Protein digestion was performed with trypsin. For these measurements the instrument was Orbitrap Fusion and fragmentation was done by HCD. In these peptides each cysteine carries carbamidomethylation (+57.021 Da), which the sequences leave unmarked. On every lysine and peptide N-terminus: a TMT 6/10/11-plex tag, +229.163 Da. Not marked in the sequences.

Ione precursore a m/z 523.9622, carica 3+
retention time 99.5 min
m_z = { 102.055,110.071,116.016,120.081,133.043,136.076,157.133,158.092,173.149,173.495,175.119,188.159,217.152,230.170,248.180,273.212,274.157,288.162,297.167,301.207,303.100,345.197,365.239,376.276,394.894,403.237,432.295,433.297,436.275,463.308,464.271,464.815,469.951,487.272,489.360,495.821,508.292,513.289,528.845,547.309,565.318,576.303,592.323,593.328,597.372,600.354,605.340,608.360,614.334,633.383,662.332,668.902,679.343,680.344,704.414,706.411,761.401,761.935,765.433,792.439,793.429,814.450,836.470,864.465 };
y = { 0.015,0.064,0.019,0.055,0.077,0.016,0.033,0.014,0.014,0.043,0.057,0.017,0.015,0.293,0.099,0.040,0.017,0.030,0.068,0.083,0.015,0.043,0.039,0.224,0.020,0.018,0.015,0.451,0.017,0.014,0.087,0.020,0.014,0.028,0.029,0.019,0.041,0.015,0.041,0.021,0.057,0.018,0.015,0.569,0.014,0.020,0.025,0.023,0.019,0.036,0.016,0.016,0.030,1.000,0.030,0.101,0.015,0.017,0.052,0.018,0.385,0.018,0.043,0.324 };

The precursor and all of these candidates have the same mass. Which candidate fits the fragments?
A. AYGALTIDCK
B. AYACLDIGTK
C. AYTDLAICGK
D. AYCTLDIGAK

C, namely AYTDLAICGK. The b and y ion matches total 4 for A, 3 for B, 12 for C and 3 for D.

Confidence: confident, 99%
What each peak is: y1 (376.276), y2 (433.297), y2(2+) (217.152), y3 (593.328), y3(2+) (297.167), y4 (706.411), b1 (301.207), b2 (464.271), b3 (565.318), b4 (680.344), b5 (793.429), b6 (864.465), y3-17 (576.303), y4-17(2+) (345.197), b3-18 (547.309), b4-18 (662.332), a1 (273.212), a2 (436.275), a5 (765.433), a6 (836.470), imm(C(cam)) (133.043), imm(Y) (136.076), whole tag (230.170)